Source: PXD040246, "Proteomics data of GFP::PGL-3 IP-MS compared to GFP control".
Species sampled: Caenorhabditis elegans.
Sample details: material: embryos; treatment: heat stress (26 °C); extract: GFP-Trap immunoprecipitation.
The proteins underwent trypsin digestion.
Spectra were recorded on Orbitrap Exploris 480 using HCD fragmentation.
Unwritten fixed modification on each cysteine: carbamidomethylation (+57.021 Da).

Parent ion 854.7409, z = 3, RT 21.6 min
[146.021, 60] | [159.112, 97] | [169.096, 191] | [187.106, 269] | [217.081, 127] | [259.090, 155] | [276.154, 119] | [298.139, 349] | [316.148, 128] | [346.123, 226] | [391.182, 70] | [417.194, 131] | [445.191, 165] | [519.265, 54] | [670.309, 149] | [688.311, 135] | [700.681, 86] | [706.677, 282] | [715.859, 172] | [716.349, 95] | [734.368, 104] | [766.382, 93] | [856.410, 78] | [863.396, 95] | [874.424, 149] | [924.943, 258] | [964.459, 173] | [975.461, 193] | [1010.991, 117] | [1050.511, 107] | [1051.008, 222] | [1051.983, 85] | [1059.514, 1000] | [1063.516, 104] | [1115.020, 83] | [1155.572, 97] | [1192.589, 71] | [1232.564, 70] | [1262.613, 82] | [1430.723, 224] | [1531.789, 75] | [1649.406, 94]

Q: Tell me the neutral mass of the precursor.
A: Take the m/z, subtract 1.00728, multiply what remains by 3, and you get 2561.201 Da.

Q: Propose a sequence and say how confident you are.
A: VSEEPATTSETPAAQVTESQKDEK
Confidence: firm, 99%
Competing matches: nothing close

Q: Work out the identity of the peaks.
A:
  276.154 y2
  391.182 y3
  734.368 y6
  863.396 y7
  964.459 y8
  1063.516 y9
  1262.613 y11
  1430.723 y13
  715.859 y13^2
  1531.789 y14
  766.382 y14^2
  874.424 y16^2
  924.943 y17^2
  975.461 y18^2
  1010.991 y19^2
  1059.514 y20^2
  187.106 b2
  316.148 b3
  445.191 b4
  716.349 y6-H2O
  1050.511 y20-H2O^2
  1051.008 y20-NH3^2
  1115.020 y21-H2O^2
  169.096 b2-H2O
  298.139 b3-H2O
  159.112 a2
  417.194 a4
  217.081 int. SE
  259.090 int. EE
  346.123 int. SEE

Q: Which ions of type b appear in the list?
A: b2, b3 and b4.